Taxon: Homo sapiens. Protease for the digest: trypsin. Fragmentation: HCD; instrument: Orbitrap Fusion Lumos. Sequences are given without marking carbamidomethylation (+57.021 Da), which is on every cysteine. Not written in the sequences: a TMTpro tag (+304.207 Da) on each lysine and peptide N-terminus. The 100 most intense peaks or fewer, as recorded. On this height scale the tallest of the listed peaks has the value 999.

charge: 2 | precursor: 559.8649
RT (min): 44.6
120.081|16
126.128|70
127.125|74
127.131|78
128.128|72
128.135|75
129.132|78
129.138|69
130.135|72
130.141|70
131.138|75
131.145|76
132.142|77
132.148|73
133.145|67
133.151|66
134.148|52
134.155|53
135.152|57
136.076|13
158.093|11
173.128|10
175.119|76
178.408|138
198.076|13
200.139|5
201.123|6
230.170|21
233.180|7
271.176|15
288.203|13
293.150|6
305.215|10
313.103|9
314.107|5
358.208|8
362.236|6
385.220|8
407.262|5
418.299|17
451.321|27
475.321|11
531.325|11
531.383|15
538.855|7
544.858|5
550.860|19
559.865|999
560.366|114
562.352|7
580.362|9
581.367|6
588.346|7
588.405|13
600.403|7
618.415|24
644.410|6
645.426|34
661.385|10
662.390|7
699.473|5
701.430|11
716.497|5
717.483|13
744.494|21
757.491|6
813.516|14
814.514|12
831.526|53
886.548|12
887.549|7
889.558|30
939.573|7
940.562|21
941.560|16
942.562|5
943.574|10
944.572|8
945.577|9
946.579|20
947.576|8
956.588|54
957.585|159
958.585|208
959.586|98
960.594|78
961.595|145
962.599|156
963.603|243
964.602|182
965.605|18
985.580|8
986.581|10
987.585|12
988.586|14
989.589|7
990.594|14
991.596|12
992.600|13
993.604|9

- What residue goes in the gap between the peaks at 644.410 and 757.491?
  The gap equals 113.081 and corresponds to leucine or isoleucine (L/I), which has a residue mass of 113.084.

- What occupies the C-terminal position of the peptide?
  Arginine [R].

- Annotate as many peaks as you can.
  126.128 [reporter ion], 127.125 [reporter ion], 127.131 [reporter ion], 128.128 [reporter ion], 128.135 [reporter ion], 129.132 [reporter ion], 129.138 [reporter ion], 130.135 [reporter ion], 130.141 [reporter ion], 131.138 [reporter ion], 131.145 [reporter ion], 132.142 [reporter ion], 132.148 [reporter ion], 133.145 [reporter ion], 133.151 [reporter ion], 134.148 [reporter ion], 134.155 [reporter ion], 135.152 [reporter ion], 158.093 [y1-NH3], 175.119 [y1], 271.176 [y2-NH3], 288.203 [y2], 305.215 [tag ion], 358.208 [y3-NH3], 362.236 [b1], 475.321 [b2], 531.325 [y5], 550.860 [prec-H2O²⁺], 559.865 [prec²⁺], 560.366 [prec²⁺ M+1], 588.405 [b3], 644.410 [y6], 645.426 [b4], 716.497 [a5], 744.494 [b5], 757.491 [y7], 813.516 [b6-H2O], 814.514 [b6-H2O M+1], 831.526 [b6]

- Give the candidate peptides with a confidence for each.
    GLLGVSIR [confident]

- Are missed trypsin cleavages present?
  It has none.

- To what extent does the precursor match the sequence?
  theoretical_mz=559.8645; error=+0.8 ppm.